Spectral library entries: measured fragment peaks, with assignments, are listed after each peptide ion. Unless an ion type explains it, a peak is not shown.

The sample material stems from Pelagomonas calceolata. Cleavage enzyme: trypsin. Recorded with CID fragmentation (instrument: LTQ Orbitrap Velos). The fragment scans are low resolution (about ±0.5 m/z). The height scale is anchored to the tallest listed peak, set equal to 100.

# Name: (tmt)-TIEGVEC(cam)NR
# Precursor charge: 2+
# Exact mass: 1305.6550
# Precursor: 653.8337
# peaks
	303.17 ... 18 (a1)
	331.21 ... 39 (b1)
	432.12 ... 25 (y7^2+ or y3-17)
	444.31 ... 35 (b2)
	449.18 ... 56 (y3)
	545.44 ... 19 (a3)
	573.39 ... 98 (b3)
	574.39 ... 24 (b3 isotope)
	630.40 ... 23 (b4)
	701.47 ... 24 (a5)
	729.48 ... 67 (b5)
	730.49 ... 25 (b5 isotope)
	734.37 ... 100 (y6)
	735.35 ... 31 (y6 isotope)
	858.46 ... 93 (b6)
	859.51 ... 49 (b6 isotope)
	863.42 ... 52 (y7)
	864.42 ... 18 (y7 isotope)
	976.51 ... 38 (y8)
	977.52 ... 21 (y8 isotope)
	1132.58 ... 24 (b8)
Confidence: very high

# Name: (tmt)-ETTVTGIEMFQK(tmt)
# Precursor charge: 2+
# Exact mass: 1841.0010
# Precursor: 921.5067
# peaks
	359.22 ... 22 (b1)
	376.33 ... 21 (y1)
	460.32 ... 19 (b2)
	504.39 ... 28 (y2)
	543.39 ... 14 (b3-18)
	561.37 ... 44 (b3)
	632.50 ... 19 (a4)
	642.44 ... 20 (b4-18)
	651.52 ... 37 (y3)
	660.48 ... 46 (b4)
	761.49 ... 42 (b5)
	782.57 ... 52 (y4)
	783.52 ... 20 (y4 isotope)
	818.53 ... 36 (b6)
	819.56 ... 15 (b6 isotope)
	893.55 ... 21 (y5-18)
	931.63 ... 16 (b7)
	1024.64 ... 19 (y6)
	1060.66 ... 53 (b8)
	1061.67 ... 14 (b8 isotope)
	1081.70 ... 58 (y7)
	1082.74 ... 26 (y7 isotope)
	1182.74 ... 100 (y8)
	1183.74 ... 58 (y8 isotope)
	1191.73 ... 20 (b9)
	1281.80 ... 20 (y9)
	1338.78 ... 21 (b10)
	1382.93 ... 19 (y10)
	1466.88 ... 15 (b11)
	1483.96 ... 26 (y11)
	1484.87 ... 23 (y11 isotope)
Confidence: very high

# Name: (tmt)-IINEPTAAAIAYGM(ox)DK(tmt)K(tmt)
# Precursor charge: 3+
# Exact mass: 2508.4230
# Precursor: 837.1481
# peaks
	343.32 ... 19 (b1)
	367.32 ... 100 (y2^2+)
	456.56 ... 14 (b2)
	520.40 ... 30 (b8^2+)
	570.50 ... 22 (b3)
	612.70 ... 19 (b10^2+)
	671.46 ... 13 (a4)
	699.55 ... 53 (b4)
	733.65 ... 20 (y2)
	906.44 ... 24 (y13^2+)
	1052.79 ... 61 (y5)
	1110.73 ... 33 (b9)
	1111.85 ... 14 (b9 isotope)
	1223.88 ... 23 (b10)
	1224.78 ... 14 (b10 isotope)
Confidence: very high

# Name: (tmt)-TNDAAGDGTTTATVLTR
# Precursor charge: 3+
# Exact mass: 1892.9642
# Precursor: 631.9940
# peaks
	276.20 ... 19 (y2)
	389.28 ... 37 (y3)
	488.39 ... 25 (y4)
	507.90 ... 17 (b9-18^2+)
	516.93 ... 43 (b9^2+)
	558.31 ... 53 (b10-18^2+)
	560.36 ... 41 (b3)
	587.88 ... 12 (y12-18^2+)
	589.42 ... 42 (y5)
	642.46 ... 11 (y6-18)
	644.58 ... 29 (b12-18^2+)
	660.47 ... 40 (y6)
	661.42 ... 10 (y6 isotope)
	702.46 ... 29 (b5)
	703.87 ... 23 (b13^2+)
	743.53 ... 12 (y7-18)
	744.60 ... 100 (b14-18^2+)
	753.55 ... 15 (b14^2+)
	759.44 ... 11 (b6)
	761.51 ... 31 (y7)
	762.46 ... 12 (y7 isotope)
	810.23 ... 53 (b15^2+)
	860.64 ... 16 (b16^2+)
	862.52 ... 23 (y8)
	874.50 ... 19 (b7)
Confidence: very high

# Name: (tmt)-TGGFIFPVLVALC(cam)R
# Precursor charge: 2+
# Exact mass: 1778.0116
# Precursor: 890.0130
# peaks
	445.25 ... 29 (b3)
	592.37 ... 88 (b4)
	593.32 ... 27 (b4 isotope)
	677.48 ... 21 (a5)
	705.48 ... 82 (b5)
	706.45 ... 26 (b5 isotope)
	824.52 ... 19 (a6)
	852.55 ... 99 (b6)
	853.55 ... 49 (b6 isotope)
	927.66 ... 100 (y8)
	928.65 ... 53 (y8 isotope)
	1048.72 ... 31 (b8)
	1049.62 ... 20 (b8 isotope)
	1074.72 ... 82 (y9)
	1075.71 ... 48 (y9 isotope)
	1161.81 ... 23 (b9)
	1187.78 ... 32 (y10)
	1188.82 ... 25 (y10 isotope)
	1260.84 ... 21 (b10)
	1331.91 ... 15 (b11)
	1448.90 ... 29 (y13)
	1449.91 ... 22 (y13 isotope)
Confidence: very high